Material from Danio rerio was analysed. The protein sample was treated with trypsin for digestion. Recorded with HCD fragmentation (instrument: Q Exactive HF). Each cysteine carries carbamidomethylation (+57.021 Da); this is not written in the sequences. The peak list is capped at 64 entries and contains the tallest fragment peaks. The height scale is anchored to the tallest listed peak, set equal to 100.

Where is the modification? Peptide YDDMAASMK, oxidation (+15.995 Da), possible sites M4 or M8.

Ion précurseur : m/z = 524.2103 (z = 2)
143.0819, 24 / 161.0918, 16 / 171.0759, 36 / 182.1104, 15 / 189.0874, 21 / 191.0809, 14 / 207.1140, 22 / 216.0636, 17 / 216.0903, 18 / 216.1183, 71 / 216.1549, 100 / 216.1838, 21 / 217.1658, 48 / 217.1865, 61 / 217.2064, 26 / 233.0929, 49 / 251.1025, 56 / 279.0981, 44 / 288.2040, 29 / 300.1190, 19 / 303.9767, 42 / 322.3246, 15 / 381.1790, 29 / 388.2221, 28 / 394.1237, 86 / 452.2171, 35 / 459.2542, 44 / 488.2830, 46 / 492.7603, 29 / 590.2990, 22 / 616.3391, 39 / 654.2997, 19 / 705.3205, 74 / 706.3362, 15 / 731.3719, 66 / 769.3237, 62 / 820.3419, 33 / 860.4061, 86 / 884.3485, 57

It is M8, and not M4, that fits y_3 at 381.1790 and y_4 at 452.2171. The site is M8: YDDMAASM[+15.9949]K.

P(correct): 90%
Lower-ranked matches: YDDMASAM[+15.9949]K (5%)
Peak assignments (top candidate): 251.1025 -> a_2; 279.0981 -> b_2; 381.1790 -> y_3; 388.2221 -> y_4-CH4SO; 394.1237 -> b_3; 452.2171 -> y_4; 459.2542 -> y_5-CH4SO; 590.2990 -> y_6-CH4SO; 654.2997 -> y_6; 705.3205 -> y_7-CH4SO; 769.3237 -> y_7; 884.3485 -> y_8